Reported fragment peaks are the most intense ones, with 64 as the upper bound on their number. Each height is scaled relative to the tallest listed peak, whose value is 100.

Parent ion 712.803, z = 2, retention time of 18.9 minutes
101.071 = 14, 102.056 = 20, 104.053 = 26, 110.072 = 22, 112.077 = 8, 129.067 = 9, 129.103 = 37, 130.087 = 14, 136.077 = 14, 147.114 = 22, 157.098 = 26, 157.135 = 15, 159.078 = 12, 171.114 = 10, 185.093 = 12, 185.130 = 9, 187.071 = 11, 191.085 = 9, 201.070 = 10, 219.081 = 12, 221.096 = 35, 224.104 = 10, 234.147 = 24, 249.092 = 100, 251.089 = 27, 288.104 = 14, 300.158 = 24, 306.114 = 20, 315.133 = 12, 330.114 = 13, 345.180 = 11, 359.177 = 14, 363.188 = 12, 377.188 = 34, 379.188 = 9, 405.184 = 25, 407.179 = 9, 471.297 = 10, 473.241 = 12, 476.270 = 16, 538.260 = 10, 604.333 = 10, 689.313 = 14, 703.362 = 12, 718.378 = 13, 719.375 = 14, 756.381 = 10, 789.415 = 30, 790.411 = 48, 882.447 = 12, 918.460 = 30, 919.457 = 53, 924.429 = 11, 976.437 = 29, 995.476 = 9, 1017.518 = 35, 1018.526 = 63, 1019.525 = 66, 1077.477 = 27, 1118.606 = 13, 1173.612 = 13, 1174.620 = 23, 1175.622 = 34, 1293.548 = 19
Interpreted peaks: 102.056 [imm. E]; 104.053 [imm. M]; 129.103 [y1-H2O+]; 130.087 [y1-NH3+]; 136.077 [imm. Y]; 147.114 [y1+]; 191.085 [a2+]; 201.070 [b2-H2O+]; 219.081 [b2+]; 330.114 [b3-H2O+]; 473.241 [y3+]; 689.313 [y5+]; 976.437 [y8+]; 1077.477 [y9+]; 1293.548 [y11+]
Possible identities:
#1 MSETGETSEYYK | 99%
Modified residues: none
Monoisotopic mass: 1423.5813 Da
Matched intensity: 21%
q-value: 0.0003
From protein: Cytochrome oxidase assembly factor 4 (COA4, Q05809)
Residues: 1-12
Species: Saccharomyces cerevisiae
Observed mass: 1423.591 Da
Stretches of unproven order: G5-T7, S8-E9

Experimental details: The sample was obtained from Saccharomyces cerevisiae. Experimental condition: material: mitochondria; genotype: fmp40 deletion; method: Orbitrap Exploris 480, DDA positive mode. The protease used was trypsin. Fragmentation mode: HCD.